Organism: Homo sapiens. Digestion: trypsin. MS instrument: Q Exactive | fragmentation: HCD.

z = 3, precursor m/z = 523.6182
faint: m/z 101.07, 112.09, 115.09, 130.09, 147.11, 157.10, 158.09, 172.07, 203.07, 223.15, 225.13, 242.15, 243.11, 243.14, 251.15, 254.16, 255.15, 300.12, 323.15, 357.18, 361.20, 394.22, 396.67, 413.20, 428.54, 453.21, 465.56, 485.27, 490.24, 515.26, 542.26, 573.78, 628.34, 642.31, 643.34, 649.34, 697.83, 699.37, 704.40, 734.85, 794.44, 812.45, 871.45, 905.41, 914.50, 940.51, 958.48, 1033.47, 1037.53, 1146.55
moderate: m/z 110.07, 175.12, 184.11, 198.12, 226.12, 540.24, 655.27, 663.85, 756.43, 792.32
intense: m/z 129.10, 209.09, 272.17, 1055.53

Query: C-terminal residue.
R = arginine.

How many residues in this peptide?
14 amino acid residues.

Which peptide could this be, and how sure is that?
NKPSDLGTKLQDPR
Posterior probability: 99%

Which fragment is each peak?
| m/z | ion |
|---|---|
| 272.17 | y2 |
| 175.12 | y1 |
| 226.12 | b2-NH3 |
| 663.85 | y12^2 |
| 243.14 | b2 |
| 300.12 | internal-PSD |
| 101.07 | Imm-Q |
| 914.50 | y8 |
| 225.13 | b2-H2O |
| 628.34 | y5 |
| 649.34 | b12^2 |
| 255.15 | y2-NH3 |
| 485.27 | internal-KLQD |
| 413.20 | internal-PSDL |
| 112.09 | Imm-R-NH3 |
| 515.26 | y4 |
| 542.26 | b5 |
| 254.16 | y2-H2O |
| 158.09 | y1-NH3 |
| 357.18 | internal-LQD |
| 242.15 | internal-LQ |
| 203.07 | internal-SD |
Further peaks fit a co-eluting peptide: VGQHLQLHDSYDR, charge 3, m/z 523.26; its peaks: b2 157.10, y3 453.21, y4 540.24, y5 655.27, y6 792.32, y7 905.41, y8 1033.47, y9 1146.55